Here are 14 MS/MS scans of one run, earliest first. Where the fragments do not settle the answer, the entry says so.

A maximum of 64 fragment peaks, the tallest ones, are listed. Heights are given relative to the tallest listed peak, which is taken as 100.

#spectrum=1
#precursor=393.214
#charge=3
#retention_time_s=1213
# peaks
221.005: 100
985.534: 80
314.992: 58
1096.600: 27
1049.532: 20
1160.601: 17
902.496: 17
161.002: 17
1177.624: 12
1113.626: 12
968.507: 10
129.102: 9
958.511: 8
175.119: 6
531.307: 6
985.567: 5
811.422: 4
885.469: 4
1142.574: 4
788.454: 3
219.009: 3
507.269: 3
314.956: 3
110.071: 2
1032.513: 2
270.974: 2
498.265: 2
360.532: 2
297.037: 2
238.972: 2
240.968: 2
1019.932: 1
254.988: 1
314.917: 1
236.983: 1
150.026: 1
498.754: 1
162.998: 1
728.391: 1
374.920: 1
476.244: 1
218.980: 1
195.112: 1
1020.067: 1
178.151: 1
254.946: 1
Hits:
#1 KM(+15.99)NTRPMKR (90%)
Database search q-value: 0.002
Matched peaks: 175.119 [y1] | 531.307 [y4] | 788.454 [y6] | 811.422 [b7-CH4SO] | 885.469 [y7-NH3] | 902.496 [y7] | 985.534 [y8-CH4SO] | 1032.513 [y8-NH3] | 1049.532 [y8] | 1177.624 [p]

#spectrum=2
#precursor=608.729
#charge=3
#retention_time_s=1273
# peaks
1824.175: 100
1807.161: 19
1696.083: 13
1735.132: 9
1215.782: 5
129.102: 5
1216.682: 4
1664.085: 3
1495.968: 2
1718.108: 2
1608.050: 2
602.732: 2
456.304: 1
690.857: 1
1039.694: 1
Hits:
#1 KSIKKTPKKVKKPATAA (90%)
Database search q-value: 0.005
Matched peaks: 456.304 [b8^2+] | 602.732 [p-H2O^3+] | 1039.694 [b9] | 1495.968 [y14] | 1664.085 [b15] | 1696.083 [y16] | 1718.108 [b16-NH3] | 1735.132 [b16] | 1824.175 [p]

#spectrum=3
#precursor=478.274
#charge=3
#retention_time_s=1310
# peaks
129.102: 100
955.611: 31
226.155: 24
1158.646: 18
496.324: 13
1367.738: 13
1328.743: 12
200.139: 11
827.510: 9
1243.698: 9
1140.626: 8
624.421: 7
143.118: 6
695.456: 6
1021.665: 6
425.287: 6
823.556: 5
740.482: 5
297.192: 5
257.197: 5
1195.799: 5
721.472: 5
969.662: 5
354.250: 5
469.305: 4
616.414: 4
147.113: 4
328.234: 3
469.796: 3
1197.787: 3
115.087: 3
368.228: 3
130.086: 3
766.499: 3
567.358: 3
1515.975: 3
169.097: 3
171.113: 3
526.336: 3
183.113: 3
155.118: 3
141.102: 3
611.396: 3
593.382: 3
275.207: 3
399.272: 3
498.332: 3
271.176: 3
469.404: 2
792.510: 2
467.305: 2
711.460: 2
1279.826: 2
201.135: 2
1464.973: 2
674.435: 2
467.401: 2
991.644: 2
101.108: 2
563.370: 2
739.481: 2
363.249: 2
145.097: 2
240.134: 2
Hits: unidentified

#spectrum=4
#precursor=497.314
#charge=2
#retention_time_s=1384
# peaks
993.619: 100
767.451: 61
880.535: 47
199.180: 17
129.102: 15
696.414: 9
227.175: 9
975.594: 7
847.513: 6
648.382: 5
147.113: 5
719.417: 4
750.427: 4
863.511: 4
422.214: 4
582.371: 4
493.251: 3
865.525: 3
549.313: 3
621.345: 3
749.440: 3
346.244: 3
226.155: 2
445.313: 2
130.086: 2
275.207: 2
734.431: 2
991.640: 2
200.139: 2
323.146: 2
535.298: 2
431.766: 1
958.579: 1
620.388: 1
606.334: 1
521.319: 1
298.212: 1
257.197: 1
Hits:
#1 ILANHVAKK (99%)
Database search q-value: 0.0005
Matched peaks: 129.102 [y1-H2O] | 130.086 [y1-NH3] | 147.113 [y1] | 199.180 [a2] | 200.139 [int AK] | 227.175 [b2] | 257.197 [y2-H2O] | 275.207 [y2] | 298.212 [b3] | 323.146 [int ANH] | 346.244 [y3] | 422.214 [int ANHV] | 445.313 [y4] | 521.319 [a5] | 549.313 [b5] | 582.371 [y5] | 620.388 [a6] | 648.382 [b6] | 696.414 [y6] | 719.417 [b7] | 750.427 [y7-NH3] | 767.451 [y7] | 847.513 [b8] | 863.511 [y8-NH3] | 880.535 [y8] | 993.619 [p]

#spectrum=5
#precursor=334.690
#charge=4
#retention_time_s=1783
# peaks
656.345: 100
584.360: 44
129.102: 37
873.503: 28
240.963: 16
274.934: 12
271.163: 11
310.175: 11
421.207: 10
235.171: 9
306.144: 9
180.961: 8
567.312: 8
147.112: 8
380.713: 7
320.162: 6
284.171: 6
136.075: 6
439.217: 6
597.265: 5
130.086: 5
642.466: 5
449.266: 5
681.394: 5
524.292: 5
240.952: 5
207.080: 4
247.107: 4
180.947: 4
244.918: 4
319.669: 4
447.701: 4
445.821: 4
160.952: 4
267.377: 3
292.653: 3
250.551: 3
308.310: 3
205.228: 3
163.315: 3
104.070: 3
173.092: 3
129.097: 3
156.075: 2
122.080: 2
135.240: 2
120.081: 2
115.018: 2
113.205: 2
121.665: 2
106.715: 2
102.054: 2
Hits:
#1 RLRDDIKEYK (99%)
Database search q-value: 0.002
Matched peaks: 102.054 [imm(E)] | 129.102 [y1-H2O] | 130.086 [y1-NH3] | 136.075 [imm(Y)] | 147.112 [y1] | 271.163 [b4^2+] | 310.175 [y2] | 319.669 [b5-H2O^2+] | 320.162 [b5-NH3^2+] | 421.207 [y3-H2O] | 439.217 [y3] | 449.266 [b7^2+] | 524.292 [b4-NH3] | 567.312 [y4] | 656.345 [b5]

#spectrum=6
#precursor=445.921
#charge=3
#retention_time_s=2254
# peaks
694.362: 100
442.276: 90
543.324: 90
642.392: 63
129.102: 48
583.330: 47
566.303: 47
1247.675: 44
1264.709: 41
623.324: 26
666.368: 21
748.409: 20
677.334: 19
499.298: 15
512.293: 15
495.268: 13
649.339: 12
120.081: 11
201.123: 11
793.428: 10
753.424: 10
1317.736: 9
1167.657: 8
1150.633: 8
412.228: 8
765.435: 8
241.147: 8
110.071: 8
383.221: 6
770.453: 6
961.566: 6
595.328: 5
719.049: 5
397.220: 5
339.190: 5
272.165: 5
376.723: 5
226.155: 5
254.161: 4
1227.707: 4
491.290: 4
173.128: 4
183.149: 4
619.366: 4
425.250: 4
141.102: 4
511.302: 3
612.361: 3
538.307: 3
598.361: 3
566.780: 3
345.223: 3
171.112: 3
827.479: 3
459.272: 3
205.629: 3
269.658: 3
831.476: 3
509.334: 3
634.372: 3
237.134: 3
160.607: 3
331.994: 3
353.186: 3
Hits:
#1 APRSPGQVTPRGL (99%)
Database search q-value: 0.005
Matched peaks: 141.102 [a2] | 171.112 [y2-H2O] | 173.128 [int VT-CO] | 201.123 [int VT] | 254.161 [int PR] | 272.165 [y5^2+] | 345.223 [y3] | 376.723 [y7-H2O^2+] | 397.220 [b8^2+] | 412.228 [b4] | 425.250 [y4-NH3] | 442.276 [y4] | 495.268 [int PRSPG] | 538.307 [a6] | 543.324 [y5] | 566.303 [b6] | 623.324 [int PRSPGQ] | 642.392 [y6] | 666.368 [a7] | 677.334 [b7-NH3] | 694.362 [b7] | 753.424 [y7-NH3] | 765.435 [a8] | 770.453 [y7] | 793.428 [b8] | 827.479 [y8] | 1150.633 [y11-NH3] | 1167.657 [y11] | 1247.675 [y12-NH3] | 1264.709 [y12]

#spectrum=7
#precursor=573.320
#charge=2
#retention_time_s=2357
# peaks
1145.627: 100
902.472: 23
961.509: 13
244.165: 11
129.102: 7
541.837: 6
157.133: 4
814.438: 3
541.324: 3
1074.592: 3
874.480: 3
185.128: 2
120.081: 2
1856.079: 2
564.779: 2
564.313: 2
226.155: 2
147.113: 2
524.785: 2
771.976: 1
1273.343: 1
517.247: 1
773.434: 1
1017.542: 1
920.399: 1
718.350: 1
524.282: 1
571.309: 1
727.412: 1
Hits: unassigned

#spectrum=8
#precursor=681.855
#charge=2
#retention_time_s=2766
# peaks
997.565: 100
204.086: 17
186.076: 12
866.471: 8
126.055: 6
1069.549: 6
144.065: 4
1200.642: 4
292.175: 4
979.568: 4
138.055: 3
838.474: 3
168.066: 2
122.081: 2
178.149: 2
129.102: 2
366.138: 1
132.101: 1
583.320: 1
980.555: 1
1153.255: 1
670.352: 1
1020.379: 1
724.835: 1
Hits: no reliable match

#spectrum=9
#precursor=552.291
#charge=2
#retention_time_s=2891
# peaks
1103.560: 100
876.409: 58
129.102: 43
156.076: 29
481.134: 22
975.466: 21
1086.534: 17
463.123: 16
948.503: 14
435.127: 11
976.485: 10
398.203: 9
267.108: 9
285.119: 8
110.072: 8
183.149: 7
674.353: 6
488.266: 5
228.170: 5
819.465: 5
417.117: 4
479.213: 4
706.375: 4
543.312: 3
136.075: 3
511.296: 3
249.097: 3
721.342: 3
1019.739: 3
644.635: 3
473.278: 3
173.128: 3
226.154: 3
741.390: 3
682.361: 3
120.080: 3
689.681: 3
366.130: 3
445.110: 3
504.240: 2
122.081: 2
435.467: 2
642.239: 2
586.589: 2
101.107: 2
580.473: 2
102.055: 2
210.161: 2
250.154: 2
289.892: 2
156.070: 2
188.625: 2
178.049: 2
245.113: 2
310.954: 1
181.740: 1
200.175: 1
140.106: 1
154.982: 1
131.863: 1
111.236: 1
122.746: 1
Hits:
#1 KFTVETLEH (85%)
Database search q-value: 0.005
Matched peaks: 101.107 [a1] | 102.055 [imm(E)] | 110.072 [imm(H)] | 120.080 [imm(F)] | 156.076 [y1] | 267.108 [y2-H2O] | 285.119 [y2] | 398.203 [y3] | 706.375 [b6] | 819.465 [b7] | 948.503 [b8]

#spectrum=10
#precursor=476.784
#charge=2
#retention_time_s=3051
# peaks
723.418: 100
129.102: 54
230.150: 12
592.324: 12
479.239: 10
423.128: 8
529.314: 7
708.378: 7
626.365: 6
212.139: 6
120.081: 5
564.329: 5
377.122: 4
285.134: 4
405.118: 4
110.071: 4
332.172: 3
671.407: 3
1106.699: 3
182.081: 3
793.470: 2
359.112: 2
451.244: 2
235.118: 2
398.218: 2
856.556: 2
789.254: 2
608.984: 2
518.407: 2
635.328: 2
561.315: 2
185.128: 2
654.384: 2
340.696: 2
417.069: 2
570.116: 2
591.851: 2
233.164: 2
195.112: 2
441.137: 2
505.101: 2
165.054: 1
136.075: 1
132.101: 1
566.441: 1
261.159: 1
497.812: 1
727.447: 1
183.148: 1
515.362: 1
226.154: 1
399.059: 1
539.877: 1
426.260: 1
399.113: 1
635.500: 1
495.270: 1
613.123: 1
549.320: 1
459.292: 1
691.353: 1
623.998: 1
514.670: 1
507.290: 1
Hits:
#1 TKPPHFIL (98%)
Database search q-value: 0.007
Matched peaks: 110.071 [imm(H)] | 120.081 [imm(F)] | 132.101 [y1] | 195.112 [int PP] | 212.139 [b2-H2O] | 226.154 [int KP] | 230.150 [b2] | 233.164 [int FI-CO] | 235.118 [int PH] | 261.159 [int FI] | 285.134 [int HF] | 332.172 [int PPH] | 398.218 [int HFI] | 426.260 [y7^2+] | 479.239 [int PPHF] | 495.270 [int PHFI] | 529.314 [y4] | 561.315 [b5] | 592.324 [int PPHFI] | 626.365 [y5] | 691.353 [b6-NH3] | 708.378 [b6] | 723.418 [y6]

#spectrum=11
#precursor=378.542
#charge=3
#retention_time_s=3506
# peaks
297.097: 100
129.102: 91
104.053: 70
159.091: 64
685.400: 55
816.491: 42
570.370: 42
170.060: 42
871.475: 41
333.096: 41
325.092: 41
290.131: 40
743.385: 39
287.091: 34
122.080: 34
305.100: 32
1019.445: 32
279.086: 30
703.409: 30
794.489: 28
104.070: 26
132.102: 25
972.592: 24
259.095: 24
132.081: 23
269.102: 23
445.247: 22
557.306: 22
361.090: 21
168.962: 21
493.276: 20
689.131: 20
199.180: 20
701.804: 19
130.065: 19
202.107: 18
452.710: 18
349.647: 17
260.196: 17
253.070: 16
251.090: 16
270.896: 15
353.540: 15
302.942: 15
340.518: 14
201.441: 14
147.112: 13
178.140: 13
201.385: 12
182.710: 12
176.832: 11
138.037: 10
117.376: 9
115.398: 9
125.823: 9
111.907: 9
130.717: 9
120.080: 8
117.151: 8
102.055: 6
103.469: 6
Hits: none found

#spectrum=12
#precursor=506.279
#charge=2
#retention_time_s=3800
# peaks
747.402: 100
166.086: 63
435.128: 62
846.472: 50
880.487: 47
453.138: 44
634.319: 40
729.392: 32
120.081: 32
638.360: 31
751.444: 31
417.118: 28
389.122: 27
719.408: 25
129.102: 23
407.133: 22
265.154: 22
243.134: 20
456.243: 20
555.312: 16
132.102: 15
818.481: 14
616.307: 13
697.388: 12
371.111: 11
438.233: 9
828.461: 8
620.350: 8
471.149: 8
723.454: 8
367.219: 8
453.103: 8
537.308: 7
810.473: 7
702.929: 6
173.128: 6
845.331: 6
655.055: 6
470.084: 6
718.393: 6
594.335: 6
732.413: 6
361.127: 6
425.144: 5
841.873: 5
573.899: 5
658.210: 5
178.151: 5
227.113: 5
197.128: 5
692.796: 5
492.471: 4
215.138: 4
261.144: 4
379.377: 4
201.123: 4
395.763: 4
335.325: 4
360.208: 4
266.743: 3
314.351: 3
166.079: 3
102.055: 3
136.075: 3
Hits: no confident match

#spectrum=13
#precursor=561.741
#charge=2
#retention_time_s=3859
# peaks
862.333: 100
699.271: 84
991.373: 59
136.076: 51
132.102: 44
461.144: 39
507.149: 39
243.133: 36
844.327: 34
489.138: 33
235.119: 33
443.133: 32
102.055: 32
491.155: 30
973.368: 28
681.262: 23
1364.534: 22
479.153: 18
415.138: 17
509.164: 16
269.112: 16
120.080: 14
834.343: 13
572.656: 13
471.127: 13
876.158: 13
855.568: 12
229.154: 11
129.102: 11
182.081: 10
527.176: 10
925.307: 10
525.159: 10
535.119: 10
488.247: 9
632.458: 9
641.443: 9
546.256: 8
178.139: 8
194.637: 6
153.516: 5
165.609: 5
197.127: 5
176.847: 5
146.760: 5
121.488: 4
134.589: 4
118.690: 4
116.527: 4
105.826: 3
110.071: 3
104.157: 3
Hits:
#1 HPSFDDYEL (90%)
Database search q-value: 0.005
Matched peaks: 102.055 [imm(E)] | 110.071 [imm(H)] | 120.080 [imm(F)] | 132.102 [y1] | 136.076 [imm(Y)] | 235.119 [b2] | 243.133 [y2-H2O] | 681.262 [b6-H2O] | 699.271 [b6] | 834.343 [a7] | 844.327 [b7-H2O] | 862.333 [b7] | 973.368 [b8-H2O] | 991.373 [b8]

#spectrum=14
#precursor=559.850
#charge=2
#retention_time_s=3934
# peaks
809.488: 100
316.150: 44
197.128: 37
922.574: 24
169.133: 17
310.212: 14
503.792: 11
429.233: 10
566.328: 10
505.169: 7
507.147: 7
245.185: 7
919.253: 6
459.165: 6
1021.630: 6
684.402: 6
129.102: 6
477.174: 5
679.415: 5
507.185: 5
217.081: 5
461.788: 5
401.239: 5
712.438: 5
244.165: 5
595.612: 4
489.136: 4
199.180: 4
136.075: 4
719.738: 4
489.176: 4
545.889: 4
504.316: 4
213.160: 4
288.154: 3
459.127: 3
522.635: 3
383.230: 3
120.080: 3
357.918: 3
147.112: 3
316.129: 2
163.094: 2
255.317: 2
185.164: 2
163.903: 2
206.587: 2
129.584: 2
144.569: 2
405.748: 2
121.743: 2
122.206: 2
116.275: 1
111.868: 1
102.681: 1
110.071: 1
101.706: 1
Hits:
#1 PVLPAGLQVPK (98%)
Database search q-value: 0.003
Matched peaks: 129.102 [y1-H2O] | 147.112 [y1] | 169.133 [a2] | 185.164 [int VL-CO] | 197.128 [b2] | 213.160 [int VL] | 244.165 [y2] | 310.212 [b3] | 461.788 [y9^2+] | 566.328 [int PAGLQV] | 712.438 [y7] | 809.488 [y8] | 922.574 [y9] | 1021.630 [y10]

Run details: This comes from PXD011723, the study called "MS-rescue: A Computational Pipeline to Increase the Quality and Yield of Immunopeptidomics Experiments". Species: Homo sapiens. Protease treatment was omitted before the peptides were measured. The mass spectrometer used for acquisition was Orbitrap Fusion Lumos.